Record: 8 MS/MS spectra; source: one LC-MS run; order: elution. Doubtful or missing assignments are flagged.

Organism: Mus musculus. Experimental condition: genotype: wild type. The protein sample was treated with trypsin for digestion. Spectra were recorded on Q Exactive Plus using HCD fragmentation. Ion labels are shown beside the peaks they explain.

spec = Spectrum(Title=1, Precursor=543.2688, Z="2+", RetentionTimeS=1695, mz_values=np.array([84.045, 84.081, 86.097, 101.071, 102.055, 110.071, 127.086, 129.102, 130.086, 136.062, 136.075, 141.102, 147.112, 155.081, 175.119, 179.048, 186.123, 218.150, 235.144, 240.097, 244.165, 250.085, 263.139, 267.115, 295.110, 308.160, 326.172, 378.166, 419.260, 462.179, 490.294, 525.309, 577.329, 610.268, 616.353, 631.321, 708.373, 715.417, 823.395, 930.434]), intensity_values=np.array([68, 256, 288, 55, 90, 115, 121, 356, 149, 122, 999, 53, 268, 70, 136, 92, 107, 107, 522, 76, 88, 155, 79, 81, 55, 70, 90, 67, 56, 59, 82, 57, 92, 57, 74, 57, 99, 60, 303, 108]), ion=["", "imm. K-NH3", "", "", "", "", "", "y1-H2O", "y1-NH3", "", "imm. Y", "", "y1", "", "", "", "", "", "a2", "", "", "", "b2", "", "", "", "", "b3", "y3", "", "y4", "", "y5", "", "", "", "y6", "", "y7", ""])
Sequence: YVDMSAK[+57.0215]SK, 75%; alternatively other, 25%

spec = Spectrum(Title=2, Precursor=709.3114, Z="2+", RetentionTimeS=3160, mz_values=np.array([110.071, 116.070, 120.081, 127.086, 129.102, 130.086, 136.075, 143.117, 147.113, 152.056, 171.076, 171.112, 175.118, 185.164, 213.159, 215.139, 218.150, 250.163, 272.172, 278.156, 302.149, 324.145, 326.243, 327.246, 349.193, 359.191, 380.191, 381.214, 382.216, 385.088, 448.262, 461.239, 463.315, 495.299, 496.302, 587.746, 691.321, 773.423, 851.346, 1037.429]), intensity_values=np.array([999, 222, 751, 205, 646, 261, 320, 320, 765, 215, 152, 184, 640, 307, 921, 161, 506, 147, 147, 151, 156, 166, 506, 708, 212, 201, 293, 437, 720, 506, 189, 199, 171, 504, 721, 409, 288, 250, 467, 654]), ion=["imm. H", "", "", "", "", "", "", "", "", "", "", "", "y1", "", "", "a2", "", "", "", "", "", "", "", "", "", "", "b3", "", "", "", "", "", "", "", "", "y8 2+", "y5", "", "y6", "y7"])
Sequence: LEHWC[+57.0215]QQMER picked at isotope +1, 99%
PTMs: carbamidomethylation on C5; Cleavages seen: 5 of 9; Order taken from the database: L1-E2, Q6-E9

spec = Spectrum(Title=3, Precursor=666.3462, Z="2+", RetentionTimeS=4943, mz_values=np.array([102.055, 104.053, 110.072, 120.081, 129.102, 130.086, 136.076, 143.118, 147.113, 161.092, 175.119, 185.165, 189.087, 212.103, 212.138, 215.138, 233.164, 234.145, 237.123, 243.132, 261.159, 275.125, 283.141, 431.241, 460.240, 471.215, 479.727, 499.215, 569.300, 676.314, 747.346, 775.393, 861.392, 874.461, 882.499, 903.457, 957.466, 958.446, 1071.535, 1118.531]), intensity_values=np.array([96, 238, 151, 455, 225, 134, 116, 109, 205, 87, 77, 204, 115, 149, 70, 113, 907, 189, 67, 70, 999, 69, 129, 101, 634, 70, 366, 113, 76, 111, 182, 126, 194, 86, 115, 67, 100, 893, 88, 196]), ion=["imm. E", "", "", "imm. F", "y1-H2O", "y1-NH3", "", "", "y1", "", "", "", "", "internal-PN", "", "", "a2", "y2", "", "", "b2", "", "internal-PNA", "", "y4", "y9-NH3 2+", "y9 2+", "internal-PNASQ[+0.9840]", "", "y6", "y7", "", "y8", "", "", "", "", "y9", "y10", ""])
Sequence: FLIPNASQ[+0.9840]PESK, 95%
PTMs: deamidation on Q8; Cleavages seen: 8 of 11; Order taken from the database: F1-L2, S7-Q8, P9-E10

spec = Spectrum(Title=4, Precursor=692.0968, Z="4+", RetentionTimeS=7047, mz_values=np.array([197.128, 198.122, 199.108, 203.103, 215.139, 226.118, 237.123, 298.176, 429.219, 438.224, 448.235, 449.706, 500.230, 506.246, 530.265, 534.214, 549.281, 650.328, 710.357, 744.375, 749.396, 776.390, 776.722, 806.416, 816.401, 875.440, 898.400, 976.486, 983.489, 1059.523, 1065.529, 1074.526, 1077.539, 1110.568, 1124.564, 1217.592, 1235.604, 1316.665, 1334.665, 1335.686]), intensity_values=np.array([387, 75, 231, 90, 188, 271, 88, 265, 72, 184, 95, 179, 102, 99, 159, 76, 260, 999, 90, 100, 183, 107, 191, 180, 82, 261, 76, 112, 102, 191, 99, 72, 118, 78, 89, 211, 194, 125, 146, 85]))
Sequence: unidentified

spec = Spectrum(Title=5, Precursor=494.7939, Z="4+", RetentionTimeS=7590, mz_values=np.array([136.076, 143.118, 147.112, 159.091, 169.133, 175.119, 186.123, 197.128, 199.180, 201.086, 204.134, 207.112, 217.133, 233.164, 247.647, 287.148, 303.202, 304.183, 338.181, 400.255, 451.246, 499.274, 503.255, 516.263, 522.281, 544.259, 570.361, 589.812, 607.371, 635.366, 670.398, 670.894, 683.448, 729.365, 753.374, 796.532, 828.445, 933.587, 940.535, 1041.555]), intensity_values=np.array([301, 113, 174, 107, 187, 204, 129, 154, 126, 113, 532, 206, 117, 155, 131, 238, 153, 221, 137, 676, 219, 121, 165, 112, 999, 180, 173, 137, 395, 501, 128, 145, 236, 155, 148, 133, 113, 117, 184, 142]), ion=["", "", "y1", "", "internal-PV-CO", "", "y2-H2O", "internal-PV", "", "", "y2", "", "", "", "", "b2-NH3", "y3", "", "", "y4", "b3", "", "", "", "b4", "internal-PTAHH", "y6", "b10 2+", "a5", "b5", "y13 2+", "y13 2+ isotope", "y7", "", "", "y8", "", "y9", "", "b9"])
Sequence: FRFALPTAHHILGLPVGK picked at isotope +2, 99%
PTMs: none; Cleavages seen: 11 of 17; Order taken from the database: F1-F3, P6-H9, G13-L14

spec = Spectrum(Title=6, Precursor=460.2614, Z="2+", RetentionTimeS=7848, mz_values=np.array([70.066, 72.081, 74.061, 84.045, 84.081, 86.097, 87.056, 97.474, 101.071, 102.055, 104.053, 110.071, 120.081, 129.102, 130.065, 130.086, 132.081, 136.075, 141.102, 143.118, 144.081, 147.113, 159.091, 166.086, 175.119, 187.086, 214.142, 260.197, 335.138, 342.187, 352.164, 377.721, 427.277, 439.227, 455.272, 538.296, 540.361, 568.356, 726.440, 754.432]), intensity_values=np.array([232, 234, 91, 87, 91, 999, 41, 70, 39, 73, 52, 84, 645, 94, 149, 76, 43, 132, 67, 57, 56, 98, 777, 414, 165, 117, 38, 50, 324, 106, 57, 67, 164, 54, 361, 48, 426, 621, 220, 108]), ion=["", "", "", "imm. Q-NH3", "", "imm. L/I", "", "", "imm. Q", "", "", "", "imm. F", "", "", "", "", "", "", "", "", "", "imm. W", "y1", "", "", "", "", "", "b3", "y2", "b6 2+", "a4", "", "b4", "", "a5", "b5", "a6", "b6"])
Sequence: RGQILWF, 85%; alternatively other, 15%
PTMs: none; Cleavages seen: 4 of 6; Order taken from the database: R1-Q3

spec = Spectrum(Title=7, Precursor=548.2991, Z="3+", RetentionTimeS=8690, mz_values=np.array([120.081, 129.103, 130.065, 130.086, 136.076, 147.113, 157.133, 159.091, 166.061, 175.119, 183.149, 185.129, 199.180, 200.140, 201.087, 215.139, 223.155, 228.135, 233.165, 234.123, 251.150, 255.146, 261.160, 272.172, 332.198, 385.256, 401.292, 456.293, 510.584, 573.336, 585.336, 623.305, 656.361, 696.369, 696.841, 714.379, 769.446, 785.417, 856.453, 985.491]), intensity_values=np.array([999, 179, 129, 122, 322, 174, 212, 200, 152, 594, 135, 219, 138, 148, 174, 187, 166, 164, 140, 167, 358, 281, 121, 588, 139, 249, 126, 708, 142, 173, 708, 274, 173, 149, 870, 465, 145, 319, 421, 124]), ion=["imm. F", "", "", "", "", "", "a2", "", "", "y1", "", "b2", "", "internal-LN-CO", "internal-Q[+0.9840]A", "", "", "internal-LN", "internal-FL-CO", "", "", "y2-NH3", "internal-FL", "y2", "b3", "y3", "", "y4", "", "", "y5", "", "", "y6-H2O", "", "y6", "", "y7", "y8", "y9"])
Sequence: LAFLNVQ[+0.9840]AAEEALPR, 80%; alternatively LAFLN[+0.9840]VQAAEEALPR, 15%
Same sequence; the site is what is uncertain.

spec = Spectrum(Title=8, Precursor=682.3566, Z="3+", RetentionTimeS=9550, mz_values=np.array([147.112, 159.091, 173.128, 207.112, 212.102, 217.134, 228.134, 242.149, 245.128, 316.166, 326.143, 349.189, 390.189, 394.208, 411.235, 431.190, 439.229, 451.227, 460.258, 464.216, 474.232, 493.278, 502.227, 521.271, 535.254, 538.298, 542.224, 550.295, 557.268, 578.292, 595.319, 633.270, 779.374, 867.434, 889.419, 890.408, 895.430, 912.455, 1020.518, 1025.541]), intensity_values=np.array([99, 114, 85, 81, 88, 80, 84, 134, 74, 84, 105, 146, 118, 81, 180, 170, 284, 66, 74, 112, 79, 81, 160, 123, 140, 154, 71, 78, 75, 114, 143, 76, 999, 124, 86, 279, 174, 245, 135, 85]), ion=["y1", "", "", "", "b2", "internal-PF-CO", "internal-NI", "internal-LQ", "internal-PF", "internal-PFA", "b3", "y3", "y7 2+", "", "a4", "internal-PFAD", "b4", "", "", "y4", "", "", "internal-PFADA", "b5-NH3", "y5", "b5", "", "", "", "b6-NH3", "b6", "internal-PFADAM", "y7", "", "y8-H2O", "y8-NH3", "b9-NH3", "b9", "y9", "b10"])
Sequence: [+57.0215]-GPNIVGPYGILQPFADAMK, 70%; alternatively other, 30%